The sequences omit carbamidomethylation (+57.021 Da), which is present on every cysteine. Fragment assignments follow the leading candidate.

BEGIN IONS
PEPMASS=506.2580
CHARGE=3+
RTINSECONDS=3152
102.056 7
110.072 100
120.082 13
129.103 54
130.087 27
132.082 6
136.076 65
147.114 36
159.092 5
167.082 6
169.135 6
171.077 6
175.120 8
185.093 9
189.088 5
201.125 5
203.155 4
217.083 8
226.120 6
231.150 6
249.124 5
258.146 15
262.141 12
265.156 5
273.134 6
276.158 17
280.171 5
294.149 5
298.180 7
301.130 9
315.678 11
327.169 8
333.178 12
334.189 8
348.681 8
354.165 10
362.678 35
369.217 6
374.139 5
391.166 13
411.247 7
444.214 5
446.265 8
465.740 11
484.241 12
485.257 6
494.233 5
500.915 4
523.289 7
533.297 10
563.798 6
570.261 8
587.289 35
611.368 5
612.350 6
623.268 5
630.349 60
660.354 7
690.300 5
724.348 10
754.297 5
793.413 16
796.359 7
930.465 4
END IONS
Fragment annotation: y1 = 147.114 | y2 = 262.141 | y3 = 333.178 | y4 = 446.265 | y5 = 533.297 | y6 = 630.349 | y6 2+ = 315.678 | y7 = 793.413 | y8 = 930.465 | y8 2+ = 465.740 | y10 2+ = 563.798 | b3 = 391.166 | b5 = 587.289 | b5 2+ = 294.149 | b6 = 724.348 | b6 2+ = 362.678 | b7 2+ = 444.214 | y1-H2O = 129.103 | y1-NH3 = 130.087 | y5-H2O 2+ = 258.146 | b3-CH4SO = 327.169 | b3-NH3 = 374.139 | b5-CH4SO = 523.289 | b5-NH3 = 570.261 | b6-CH4SO = 660.354 | b6-NH3 2+ = 354.165 | PS-H2O internal = 167.082 | PS internal = 185.093 | SL internal = 201.125 | HY-CO internal = 273.134 | PSL internal = 298.180 | HY internal = 301.130 | PVH internal = 334.189 | PSLA internal = 369.217 | PSLAD internal = 484.241 | imm. H = 110.072 | imm. Y = 136.076
Best hit: KM[+15.9949]DPVHYPSLADK
Posterior probability: 0.99
Next best: none
Modifications: oxidation on M2
Molecular formula: C67H105N17O21S
Calculated mass: 1515.7392 Da
Error: +8.6 ppm
Matched intensity: 79%
Bonds covered: 9 of 12
Observed mass: 1515.752 Da
Order taken from the database: K1-D3, P4-V5

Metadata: Sampled organism(s): Homo sapiens. Conditions of this sample: method: Q Exactive, LC-MS/MS. Enzymatic digestion was performed using trypsin. Method used for fragmentation: HCD.